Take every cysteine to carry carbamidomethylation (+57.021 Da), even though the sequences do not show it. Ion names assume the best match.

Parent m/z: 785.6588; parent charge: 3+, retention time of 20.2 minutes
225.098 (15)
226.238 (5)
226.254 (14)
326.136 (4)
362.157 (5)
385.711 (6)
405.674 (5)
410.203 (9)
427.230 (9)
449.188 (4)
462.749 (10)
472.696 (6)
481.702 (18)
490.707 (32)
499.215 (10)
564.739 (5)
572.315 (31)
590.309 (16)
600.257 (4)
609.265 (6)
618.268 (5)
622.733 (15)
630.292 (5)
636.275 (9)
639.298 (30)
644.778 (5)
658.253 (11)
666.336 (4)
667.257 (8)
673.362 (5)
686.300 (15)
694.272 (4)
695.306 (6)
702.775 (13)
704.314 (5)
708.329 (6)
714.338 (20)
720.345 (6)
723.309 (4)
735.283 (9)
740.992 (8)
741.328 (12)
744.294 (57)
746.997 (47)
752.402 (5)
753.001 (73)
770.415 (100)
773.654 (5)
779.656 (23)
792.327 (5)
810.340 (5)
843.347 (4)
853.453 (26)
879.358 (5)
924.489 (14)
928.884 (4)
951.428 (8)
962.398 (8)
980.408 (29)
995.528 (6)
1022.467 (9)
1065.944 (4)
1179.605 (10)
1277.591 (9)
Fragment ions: 572.315 (y6) | 673.362 (y7) | 770.415 (y8) | 385.711 (y8 2+) | 951.428 (y9) | 1022.467 (y10) | 1277.591 (y13) | 639.298 (y13 2+) | 928.884 (y18 2+) | 1065.944 (y20 2+) | 225.098 (b2) | 362.157 (b3) | 499.215 (b4) | 636.275 (b5) | 723.309 (b6) | 810.340 (b7) | 405.674 (b7 2+) | 449.188 (b8 2+) | 667.257 (b12 2+) | 702.775 (b13 2+) | 752.402 (y8-H2O) | 853.453 (y9-H3PO4) | 427.230 (y9-H3PO4 2+) | 924.489 (y10-H3PO4) | 462.749 (y10-H3PO4 2+) | 995.528 (y11-H3PO4) | 1179.605 (y13-H3PO4) | 590.309 (y13-H3PO4 2+) | 630.292 (y13-H2O 2+) | 618.268 (b5-H2O) | 792.327 (b7-H2O) | 879.358 (b8-H2O) | 980.408 (b9-H3PO4) | 490.707 (b9-H3PO4 2+) | 622.733 (b11-H2O 2+) | 658.253 (b12-H2O 2+) | 744.294 (b14-H3PO4 2+) | 843.347 (b16-H3PO4 2+) | 753.001 (p-H3PO4 3+) | 779.656 (p-H2O 3+)
Proposed peptide: HSHHHSSST[Phospho]PSAAT[Phospho]PTPTAGAR, probability 75%; HSHHHSSS[Phospho]TPSAAT[Phospho]PTPTAGAR, probability 20%
The site of the modification is ambiguous.
Precursor neutral mass: 2353.955 Da

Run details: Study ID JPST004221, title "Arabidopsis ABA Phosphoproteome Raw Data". In terms of species, the sample is from Arabidopsis thaliana. Phosphopeptides enriched by HAMMOC (hydroxy acid-modified metal oxide chromatography); label-free quantification by data-dependent acquisition on a Q Exactive. The sample: strain: Col-0; genotype: wild type; material: root; treatment: abscisic acid (ABA); dose: 50 µM; time: 0 min; extract: phosphopeptide enrichment (HAMMOC). The proteins underwent trypsin digestion. Which instrument and fragmentation? Q Exactive and HCD.